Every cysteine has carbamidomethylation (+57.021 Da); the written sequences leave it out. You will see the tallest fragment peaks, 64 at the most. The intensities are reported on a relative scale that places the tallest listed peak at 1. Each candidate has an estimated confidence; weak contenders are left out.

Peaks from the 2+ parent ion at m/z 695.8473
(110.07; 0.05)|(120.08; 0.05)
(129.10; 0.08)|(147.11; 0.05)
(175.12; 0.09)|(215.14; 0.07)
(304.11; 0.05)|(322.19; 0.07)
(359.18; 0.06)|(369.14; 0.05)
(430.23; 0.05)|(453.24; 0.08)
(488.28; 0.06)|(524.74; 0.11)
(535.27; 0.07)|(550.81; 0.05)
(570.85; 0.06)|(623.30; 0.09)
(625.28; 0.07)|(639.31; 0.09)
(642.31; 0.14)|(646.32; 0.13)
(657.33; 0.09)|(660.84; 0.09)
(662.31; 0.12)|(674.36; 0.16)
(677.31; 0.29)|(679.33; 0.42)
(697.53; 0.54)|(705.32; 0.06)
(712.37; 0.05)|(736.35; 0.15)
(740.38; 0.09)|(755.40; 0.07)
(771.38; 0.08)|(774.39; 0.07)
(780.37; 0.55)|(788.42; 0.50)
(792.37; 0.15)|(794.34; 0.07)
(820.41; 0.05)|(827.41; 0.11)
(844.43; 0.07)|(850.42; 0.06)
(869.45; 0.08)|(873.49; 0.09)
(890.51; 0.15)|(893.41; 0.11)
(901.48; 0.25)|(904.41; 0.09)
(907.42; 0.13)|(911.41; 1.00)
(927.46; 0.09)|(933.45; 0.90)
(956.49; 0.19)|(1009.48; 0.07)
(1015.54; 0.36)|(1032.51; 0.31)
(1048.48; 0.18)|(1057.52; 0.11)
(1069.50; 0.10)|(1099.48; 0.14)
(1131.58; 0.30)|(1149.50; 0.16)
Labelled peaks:
mz,ion
175.12,y1 +R
535.27,y4 +VCT
933.45,y8
1032.51,y9 +V
1131.58,y10 +V
359.18,b3 +VCV
Match: VCVVPSVDVCTR
Confidence: 99%
Next best: none
Mods: only the fixed ones | Chemical formula: C57H99N17O19S2 | Theoretical neutral mass: 1389.6745 Da | Precursor error: +4.0 ppm | Cleavages seen: 5 of 11 | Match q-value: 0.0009 | Order taken from the database: V1-C2, P5-D8, V9-T11
Likely also present: TSDANINWNNLK/2 at m/z 695.34, with y1 147.11, b3 304.11, y4 488.28, y5 674.36, y8 1015.54

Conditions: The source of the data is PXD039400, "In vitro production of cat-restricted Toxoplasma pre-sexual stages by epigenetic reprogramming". The study's record names Homo sapiens and Toxoplasma gondii RH. Sample conditions: strain: RH AP2XII-1 mAID / AP2XI-2 mAID; material: infected human foreskin fibroblast cells; genotype: AP2XII-1 and AP2XI-2 conditional double knockdown (auxin-inducible degron); treatment: indole-3-acetic acid (AP2 depletion); time: 48 h; medium: DMEM with 10% fetal bovine serum. Proteins were cut into peptides with trypsin. The instrument in this experiment was Q Exactive HF.